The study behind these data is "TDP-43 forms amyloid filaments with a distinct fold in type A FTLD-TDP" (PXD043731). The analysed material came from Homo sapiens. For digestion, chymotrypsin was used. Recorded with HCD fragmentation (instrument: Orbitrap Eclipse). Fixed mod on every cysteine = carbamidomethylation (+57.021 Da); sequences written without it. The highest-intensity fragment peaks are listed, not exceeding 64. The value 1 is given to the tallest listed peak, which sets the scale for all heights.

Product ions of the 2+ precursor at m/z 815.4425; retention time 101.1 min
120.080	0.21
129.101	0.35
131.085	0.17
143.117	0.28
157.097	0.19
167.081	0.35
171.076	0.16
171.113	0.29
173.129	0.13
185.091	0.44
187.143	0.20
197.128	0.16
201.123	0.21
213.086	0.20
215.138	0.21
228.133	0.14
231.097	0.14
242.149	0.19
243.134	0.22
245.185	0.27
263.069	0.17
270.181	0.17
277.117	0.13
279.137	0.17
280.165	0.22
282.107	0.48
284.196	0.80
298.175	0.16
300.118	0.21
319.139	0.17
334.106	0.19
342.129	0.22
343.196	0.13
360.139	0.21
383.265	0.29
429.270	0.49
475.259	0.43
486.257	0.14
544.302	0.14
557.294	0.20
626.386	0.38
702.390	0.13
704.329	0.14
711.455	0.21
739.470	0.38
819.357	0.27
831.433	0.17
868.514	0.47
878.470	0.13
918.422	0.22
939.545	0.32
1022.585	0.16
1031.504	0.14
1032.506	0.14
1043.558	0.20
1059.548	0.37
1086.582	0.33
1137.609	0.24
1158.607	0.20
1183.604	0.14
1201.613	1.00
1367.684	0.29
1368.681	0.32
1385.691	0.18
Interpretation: GLLVKDIEAM[Oxidation]DPSIL
Reliability: 99%
Mods: oxidation on M10; Molecular formula: C72H124N16O24S; Precursor error: +0.6 ppm; Backbone bonds with an ion: 10 of 14; Protein: Vesicle-fusing ATPase (NSF, P46459); Residues: 146-160; Stretches of unproven order: G1-L2, K5-D6, P12-S13
Peak identities:
ion	m/z
a2	143.12
b2	171.11
y2	245.19
internal PSI-18	280.17
internal DPS-18	282.11
b3	284.20
internal PSI	298.18
internal DPS	300.12
internal AM[Oxidation]D	334.11
internal VKD	343.20
b4	383.27
y4	429.27
internal KDIE	486.26
y5	544.30
b6	626.39
b7	739.47
b8	868.51
b9	939.55
b10-64	1022.59
b10	1086.58
b11-64	1137.61
b11-18	1183.60
b11	1201.61
b13-18	1367.68
b13-17	1368.68
b13	1385.69